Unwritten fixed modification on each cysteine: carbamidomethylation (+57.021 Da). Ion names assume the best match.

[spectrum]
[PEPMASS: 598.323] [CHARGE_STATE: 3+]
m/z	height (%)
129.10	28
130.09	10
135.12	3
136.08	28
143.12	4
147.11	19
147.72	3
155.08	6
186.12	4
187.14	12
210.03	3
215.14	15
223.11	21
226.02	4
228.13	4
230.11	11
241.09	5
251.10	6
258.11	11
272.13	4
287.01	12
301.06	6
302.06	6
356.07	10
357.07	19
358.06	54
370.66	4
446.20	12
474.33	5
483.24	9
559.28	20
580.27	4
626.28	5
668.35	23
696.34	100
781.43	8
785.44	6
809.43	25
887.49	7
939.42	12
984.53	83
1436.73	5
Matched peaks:
y1 +K 147.11
y8 887.49
y9 +P 984.53
b4 446.20
b5 +I 559.28
b6 +H 696.34
b7 +L 809.43
y1-H2O 129.10
y1-NH3 130.09
a6 668.35
a7 781.43
int. PG 155.08
int. VQ 228.13
int. QE-CO 230.11
int. QE 258.11
int. PGVQED 626.28
What it could be:
#1 SRSDIHLPGVQEDLVK (0.90)
Molecular formula: C77H129N23O26
Calculated mass: 1791.9479 Da
Intensity explained: 59%
Bonds covered: 6 of 15
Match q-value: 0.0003
Measured neutral mass: 1791.947 Da
Order not fixed by the main ion series: S1-D4, G9-V15

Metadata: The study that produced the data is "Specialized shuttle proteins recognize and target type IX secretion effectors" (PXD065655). Taxonomy: Flavobacterium johnsoniae. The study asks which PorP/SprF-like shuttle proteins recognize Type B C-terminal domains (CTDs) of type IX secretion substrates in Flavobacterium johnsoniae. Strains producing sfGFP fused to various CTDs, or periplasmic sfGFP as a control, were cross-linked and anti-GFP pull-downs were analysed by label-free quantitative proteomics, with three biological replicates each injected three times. Sample conditions: strain: CJ1827 (streptomycin-resistant derivative of ATCC 17061); material: cell lysate; medium: Casitone Yeast Extract (CYE); extract: anti-GFP co-immunoprecipitation after DSSO cross-linking. The proteins underwent trypsin digestion. The instrument was Q Exactive Plus. Charge deconvolution was applied to those fragments whose charge was readable.